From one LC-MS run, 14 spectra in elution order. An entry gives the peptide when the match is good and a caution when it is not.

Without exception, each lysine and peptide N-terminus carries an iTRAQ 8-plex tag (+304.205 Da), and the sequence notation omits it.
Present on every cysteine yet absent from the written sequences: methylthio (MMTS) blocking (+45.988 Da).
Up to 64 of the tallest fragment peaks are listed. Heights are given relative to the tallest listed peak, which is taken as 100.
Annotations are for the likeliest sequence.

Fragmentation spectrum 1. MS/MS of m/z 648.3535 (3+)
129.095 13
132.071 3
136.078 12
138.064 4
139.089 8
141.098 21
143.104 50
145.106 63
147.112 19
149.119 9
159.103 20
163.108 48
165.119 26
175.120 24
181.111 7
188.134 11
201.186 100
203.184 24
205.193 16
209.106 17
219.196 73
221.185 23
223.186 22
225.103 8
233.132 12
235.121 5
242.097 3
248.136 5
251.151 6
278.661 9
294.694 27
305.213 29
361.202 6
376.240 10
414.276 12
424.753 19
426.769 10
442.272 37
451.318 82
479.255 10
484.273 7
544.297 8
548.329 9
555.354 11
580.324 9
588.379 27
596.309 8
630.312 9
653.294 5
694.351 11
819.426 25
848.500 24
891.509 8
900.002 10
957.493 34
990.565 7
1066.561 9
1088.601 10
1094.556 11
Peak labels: 136.078 -> immonium Y, 294.694 -> y2^2, 305.213 -> tag ion, 414.276 -> a1, 424.753 -> y4^2, 442.272 -> b1, 451.318 -> y1, 479.255 -> b6^2, 555.354 -> b2, 588.379 -> y2, 596.309 -> b8^2, 694.351 -> y9^2, 848.500 -> y4, 957.493 -> b6, 1066.561 -> a7, 1094.556 -> b7
Top hit: HISAEDHPYHK at M+1
Est. probability: 99%
Lower-ranked matches: -

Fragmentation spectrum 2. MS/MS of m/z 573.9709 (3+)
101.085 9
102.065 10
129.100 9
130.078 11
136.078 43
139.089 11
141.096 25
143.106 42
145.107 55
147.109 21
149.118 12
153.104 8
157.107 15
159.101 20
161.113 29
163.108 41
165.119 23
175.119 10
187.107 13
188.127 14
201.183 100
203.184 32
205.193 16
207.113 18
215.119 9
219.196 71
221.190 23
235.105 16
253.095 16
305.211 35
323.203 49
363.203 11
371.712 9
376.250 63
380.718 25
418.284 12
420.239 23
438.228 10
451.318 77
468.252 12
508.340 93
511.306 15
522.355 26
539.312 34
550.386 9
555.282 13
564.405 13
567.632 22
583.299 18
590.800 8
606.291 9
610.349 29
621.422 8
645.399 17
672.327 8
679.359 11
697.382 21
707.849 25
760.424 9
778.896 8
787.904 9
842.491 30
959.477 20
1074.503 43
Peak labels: 136.078 -> immonium Y, 305.211 -> tag ion, 323.203 -> y3^2, 371.712 -> y4-18^2, 376.250 -> b1, 380.718 -> y4^2, 438.228 -> y5^2, 451.318 -> y1, 508.340 -> y2, 539.312 -> b2, 555.282 -> y7^2, 567.632 -> precursor-18^3, 590.800 -> y8^2, 606.291 -> b8^2, 610.349 -> b3, 645.399 -> y3, 672.327 -> y9^2, 697.382 -> b4, 760.424 -> y4, 959.477 -> b6, 1074.503 -> b7
Top hit: AYASFDDHGK at M+1
Est. probability: 99%
Lower-ranked matches: -

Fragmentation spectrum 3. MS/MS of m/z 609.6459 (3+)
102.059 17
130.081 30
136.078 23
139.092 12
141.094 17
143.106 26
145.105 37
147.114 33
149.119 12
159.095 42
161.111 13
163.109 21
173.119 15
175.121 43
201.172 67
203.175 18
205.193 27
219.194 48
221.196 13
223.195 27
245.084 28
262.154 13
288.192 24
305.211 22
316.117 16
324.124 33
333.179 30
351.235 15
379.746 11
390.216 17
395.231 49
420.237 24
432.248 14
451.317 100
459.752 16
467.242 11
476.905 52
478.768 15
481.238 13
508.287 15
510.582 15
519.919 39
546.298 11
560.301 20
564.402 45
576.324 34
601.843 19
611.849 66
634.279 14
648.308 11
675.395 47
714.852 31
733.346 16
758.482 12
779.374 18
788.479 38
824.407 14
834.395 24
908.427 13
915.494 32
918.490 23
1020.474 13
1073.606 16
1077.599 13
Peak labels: 136.078 -> immonium Y, 175.121 -> y1, 262.154 -> y2, 305.211 -> tag ion, 395.231 -> b5^2, 459.752 -> b6^2, 508.287 -> b7^2, 648.308 -> y5, 908.427 -> y7, 918.490 -> b6
Top hit: RGGVDEPYAWESR at M+1
Est. probability: 50%
Lower-ranked matches: -

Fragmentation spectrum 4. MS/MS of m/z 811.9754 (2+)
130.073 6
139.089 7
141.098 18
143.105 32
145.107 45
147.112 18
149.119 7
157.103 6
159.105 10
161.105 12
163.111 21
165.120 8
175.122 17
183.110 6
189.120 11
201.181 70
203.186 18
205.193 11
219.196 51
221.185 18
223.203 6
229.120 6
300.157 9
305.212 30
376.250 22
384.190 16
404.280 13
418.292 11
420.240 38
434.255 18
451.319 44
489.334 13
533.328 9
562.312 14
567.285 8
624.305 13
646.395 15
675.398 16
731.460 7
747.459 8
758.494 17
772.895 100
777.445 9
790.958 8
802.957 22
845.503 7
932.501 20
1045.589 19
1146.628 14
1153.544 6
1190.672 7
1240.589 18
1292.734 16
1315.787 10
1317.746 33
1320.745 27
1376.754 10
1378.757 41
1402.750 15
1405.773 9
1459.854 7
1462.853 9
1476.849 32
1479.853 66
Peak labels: 305.212 -> tag ion, 376.250 -> b1, 451.319 -> y1, 489.334 -> b2, 731.460 -> b4, 777.445 -> y4, 802.957 -> precursor-17^2, 845.503 -> b5
Top hit: AILENPNDK at M+1
Est. probability: 65%
Lower-ranked matches: -

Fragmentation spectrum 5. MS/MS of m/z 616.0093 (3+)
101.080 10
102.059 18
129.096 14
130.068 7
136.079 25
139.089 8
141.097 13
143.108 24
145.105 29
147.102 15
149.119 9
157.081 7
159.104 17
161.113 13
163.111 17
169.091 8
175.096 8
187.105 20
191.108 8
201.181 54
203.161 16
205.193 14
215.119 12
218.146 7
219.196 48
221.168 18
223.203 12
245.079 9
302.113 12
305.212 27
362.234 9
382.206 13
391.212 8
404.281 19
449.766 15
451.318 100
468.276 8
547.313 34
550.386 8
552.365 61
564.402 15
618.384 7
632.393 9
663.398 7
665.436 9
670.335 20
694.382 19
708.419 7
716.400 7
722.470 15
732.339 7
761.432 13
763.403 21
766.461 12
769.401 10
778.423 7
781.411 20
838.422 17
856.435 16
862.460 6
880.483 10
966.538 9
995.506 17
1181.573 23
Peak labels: 305.212 -> tag ion, 362.234 -> b1, 451.318 -> y1, 547.313 -> b3, 552.365 -> y2, 694.382 -> b4, 722.470 -> y4, 763.403 -> b5-18, 781.411 -> b5, 880.483 -> b6, 966.538 -> y6, 995.506 -> b7, 1181.573 -> b9
Top hit: GGQFSVDEGITK
Est. probability: 99%
Lower-ranked matches: -

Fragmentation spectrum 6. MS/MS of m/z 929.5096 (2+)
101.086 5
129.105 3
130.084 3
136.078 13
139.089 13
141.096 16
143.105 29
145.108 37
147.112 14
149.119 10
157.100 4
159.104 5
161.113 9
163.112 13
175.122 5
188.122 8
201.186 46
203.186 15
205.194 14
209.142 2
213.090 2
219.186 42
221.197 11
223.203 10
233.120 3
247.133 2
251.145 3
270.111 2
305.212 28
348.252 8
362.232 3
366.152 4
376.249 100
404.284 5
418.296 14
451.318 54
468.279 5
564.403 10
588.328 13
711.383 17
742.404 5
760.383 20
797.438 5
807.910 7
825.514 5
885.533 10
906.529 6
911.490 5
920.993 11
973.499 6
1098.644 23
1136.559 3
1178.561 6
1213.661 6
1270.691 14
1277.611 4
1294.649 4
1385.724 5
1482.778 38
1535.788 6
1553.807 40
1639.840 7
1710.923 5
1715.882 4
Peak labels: 136.078 -> immonium Y, 305.212 -> tag ion, 348.252 -> a1, 376.249 -> b1, 451.318 -> y1, 564.403 -> y2, 588.328 -> b3, 760.383 -> b5, 885.533 -> y5, 920.993 -> precursor-17^2, 973.499 -> b8, 1098.644 -> y8, 1136.559 -> b9, 1213.661 -> y9, 1270.691 -> y10, 1277.611 -> b11-17, 1385.724 -> y11, 1482.778 -> y12
Top hit: APDGN(+0.98)GGVYSALK
Est. probability: 99%
Lower-ranked matches: -

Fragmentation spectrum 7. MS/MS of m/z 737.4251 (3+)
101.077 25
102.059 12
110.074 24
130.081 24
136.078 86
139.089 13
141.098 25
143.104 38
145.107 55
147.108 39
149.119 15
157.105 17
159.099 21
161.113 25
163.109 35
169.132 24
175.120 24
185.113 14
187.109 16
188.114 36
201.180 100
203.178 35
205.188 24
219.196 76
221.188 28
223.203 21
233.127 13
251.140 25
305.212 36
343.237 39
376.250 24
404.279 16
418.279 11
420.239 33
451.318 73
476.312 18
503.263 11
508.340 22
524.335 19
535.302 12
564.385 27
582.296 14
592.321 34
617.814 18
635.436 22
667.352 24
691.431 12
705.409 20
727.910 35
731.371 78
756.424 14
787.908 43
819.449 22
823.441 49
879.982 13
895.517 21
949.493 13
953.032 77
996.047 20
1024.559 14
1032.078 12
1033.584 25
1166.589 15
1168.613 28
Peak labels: 305.212 -> tag ion, 420.239 -> b1, 451.318 -> y1, 582.296 -> b7^2, 617.814 -> b8^2, 635.436 -> y3, 667.352 -> b9^2, 731.371 -> b10^2, 787.908 -> b11^2, 823.441 -> b12^2, 879.982 -> b13^2, 895.517 -> y13^2
Top hit: DEISREEAVQLALK at M+1
Est. probability: 99%
Lower-ranked matches: -

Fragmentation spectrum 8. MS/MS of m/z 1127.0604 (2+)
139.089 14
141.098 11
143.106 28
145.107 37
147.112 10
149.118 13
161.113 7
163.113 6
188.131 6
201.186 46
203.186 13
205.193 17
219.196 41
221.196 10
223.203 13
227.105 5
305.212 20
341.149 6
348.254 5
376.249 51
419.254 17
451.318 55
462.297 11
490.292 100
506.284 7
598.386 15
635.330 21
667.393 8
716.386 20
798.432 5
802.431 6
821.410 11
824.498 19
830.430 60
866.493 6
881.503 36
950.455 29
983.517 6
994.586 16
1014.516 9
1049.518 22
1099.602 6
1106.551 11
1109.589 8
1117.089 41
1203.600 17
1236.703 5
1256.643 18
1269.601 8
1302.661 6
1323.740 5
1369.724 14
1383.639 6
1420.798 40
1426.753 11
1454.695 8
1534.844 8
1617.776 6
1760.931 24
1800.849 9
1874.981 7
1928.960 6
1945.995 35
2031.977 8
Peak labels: 305.212 -> tag ion, 419.254 -> b1, 451.318 -> y1, 506.284 -> b2, 635.330 -> b3, 667.393 -> y3, 798.432 -> y4, 821.410 -> b4, 950.455 -> b5, 983.517 -> y6, 1049.518 -> b6, 1106.551 -> b7, 1203.600 -> y8, 1269.601 -> b8, 1302.661 -> y9, 1383.639 -> b9, 1454.695 -> b10, 1617.776 -> y11
Top hit: NSEWEVGYNAMTDK at M+1
Est. probability: 99%
Lower-ranked matches: -

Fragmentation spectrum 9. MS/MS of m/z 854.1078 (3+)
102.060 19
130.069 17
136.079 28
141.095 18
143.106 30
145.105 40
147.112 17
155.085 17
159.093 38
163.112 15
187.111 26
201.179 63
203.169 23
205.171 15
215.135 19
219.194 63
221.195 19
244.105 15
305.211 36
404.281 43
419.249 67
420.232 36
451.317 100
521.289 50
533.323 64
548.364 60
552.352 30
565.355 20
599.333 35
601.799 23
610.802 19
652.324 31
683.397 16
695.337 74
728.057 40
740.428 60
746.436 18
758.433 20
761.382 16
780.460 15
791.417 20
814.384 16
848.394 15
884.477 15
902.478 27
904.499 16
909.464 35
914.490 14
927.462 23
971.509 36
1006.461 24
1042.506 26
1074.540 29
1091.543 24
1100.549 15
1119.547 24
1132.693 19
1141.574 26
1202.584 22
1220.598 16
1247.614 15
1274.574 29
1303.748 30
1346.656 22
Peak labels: 305.211 -> tag ion, 451.317 -> y1, 521.289 -> b2, 683.397 -> y3, 740.428 -> y4, 848.394 -> b5, 914.490 -> y15^2, 1006.461 -> b7, 1119.547 -> b8, 1202.584 -> b9-18, 1220.598 -> b9
Top hit: TDPDN(+0.98)GTITITDTGIGMTK
Est. probability: 95%
Lower-ranked matches: -

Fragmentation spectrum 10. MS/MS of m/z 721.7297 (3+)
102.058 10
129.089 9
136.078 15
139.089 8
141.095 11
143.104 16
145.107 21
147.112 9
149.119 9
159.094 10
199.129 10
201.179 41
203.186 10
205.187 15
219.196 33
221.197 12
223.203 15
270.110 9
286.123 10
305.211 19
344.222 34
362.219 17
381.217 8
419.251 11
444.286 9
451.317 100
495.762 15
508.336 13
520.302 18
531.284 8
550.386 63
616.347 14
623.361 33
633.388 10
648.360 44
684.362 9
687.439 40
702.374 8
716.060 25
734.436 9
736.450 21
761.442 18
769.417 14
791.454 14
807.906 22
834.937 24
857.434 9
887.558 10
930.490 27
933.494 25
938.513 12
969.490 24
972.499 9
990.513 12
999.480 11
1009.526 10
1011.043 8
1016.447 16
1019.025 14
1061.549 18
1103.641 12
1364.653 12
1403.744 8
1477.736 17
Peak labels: 305.211 -> tag ion, 451.317 -> y1, 550.386 -> y2, 633.388 -> b4, 734.436 -> b5, 736.450 -> y4, 791.454 -> b6, 938.513 -> b7
Top hit: GTVATGFTANSDGEVK at M+1
Est. probability: 80%
Lower-ranked matches: -

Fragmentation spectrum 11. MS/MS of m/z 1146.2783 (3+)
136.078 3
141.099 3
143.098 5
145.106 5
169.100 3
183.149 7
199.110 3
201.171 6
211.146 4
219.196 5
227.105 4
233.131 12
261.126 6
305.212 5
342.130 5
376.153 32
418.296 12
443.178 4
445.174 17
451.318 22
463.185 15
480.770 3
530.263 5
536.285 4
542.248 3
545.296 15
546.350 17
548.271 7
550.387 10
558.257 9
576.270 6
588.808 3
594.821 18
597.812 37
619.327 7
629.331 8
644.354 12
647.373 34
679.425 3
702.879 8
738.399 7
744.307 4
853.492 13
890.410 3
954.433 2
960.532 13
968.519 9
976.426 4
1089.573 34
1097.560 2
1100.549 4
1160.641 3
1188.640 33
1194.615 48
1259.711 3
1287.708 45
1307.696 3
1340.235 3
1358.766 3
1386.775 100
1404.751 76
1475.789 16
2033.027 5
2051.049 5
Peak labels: -
Top hit: none found

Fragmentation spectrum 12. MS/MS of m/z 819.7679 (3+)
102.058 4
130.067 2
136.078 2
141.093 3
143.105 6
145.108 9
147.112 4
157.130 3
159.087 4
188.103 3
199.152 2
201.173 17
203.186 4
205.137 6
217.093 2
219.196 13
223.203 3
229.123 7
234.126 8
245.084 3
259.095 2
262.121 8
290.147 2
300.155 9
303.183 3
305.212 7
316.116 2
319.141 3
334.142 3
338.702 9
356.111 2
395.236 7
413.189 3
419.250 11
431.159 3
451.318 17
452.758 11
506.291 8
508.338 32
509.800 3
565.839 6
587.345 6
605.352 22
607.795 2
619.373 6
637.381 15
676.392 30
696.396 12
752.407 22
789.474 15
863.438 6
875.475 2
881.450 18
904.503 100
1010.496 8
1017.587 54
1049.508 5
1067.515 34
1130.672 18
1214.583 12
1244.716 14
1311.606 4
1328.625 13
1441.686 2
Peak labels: 300.155 -> internal EIG, 305.212 -> tag ion, 419.250 -> b1, 506.291 -> b2, 619.373 -> b3, 676.392 -> b4, 789.474 -> b5, 881.450 -> y16-18^2, 904.503 -> b6, 1010.496 -> y19-17^2, 1214.583 -> b9-17
Top hit: NSLGIDDPDAAAMHLEIGRR at M+2
Est. probability: 50%
Lower-ranked matches: -

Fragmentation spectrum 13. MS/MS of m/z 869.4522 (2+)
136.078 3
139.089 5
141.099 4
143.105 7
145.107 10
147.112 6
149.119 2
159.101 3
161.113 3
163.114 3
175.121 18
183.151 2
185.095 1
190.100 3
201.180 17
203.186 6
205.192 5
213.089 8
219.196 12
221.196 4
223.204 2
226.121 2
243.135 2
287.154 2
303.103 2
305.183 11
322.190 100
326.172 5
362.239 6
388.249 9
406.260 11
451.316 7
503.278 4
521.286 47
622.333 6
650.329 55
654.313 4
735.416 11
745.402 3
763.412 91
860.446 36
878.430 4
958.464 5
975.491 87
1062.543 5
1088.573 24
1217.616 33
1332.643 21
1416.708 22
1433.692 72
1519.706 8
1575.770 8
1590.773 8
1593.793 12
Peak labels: 175.121 -> y1, 243.135 -> internal EI, 322.190 -> y2, 406.260 -> b1, 503.278 -> b2-18, 521.286 -> b2, 622.333 -> a3, 650.329 -> b3, 654.313 -> internal PQVVN(+0.98)D, 735.416 -> a4, 745.402 -> b4-18, 763.412 -> b4, 860.446 -> precursor-18^2, 878.430 -> y7, 958.464 -> y8-17, 975.491 -> y8, 1088.573 -> y9, 1217.616 -> y10, 1332.643 -> y11, 1416.708 -> b10
Top hit: TDEIPQVVN(+0.98)DFR
Est. probability: 95%
Lower-ranked matches: -

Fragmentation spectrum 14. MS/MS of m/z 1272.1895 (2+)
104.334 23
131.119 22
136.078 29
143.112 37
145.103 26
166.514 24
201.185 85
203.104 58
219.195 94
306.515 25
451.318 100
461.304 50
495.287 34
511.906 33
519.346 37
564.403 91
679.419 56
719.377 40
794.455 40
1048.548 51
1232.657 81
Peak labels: 451.318 -> y1, 461.304 -> b2, 564.403 -> y2, 679.419 -> y3, 719.377 -> b4, 794.455 -> y4, 1048.548 -> b7, 1232.657 -> b9
Top hit: GVEESLEALQFLEN(+0.98)DLK
Est. probability: 90%
Lower-ranked matches: -

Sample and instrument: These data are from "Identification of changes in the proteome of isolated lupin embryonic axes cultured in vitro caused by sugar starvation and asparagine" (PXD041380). The study's record names Lupinus albus and Lupinus mutabilis. The study asks how sugar starvation and asparagine feeding change the proteome of lupin embryonic axes, with a focus on lipid breakdown, peroxisomes and autophagy. Embryonic axes of white lupin and Andean lupin were isolated from imbibed seeds and cultured for 96 h in the dark on Heller medium with or without 60 mM sucrose, each with or without 35 mM asparagine. Proteins were compared by multiplexed iTRAQ labelling in three independent experiments. The digest was prepared with trypsin. Data acquired on Q Exactive.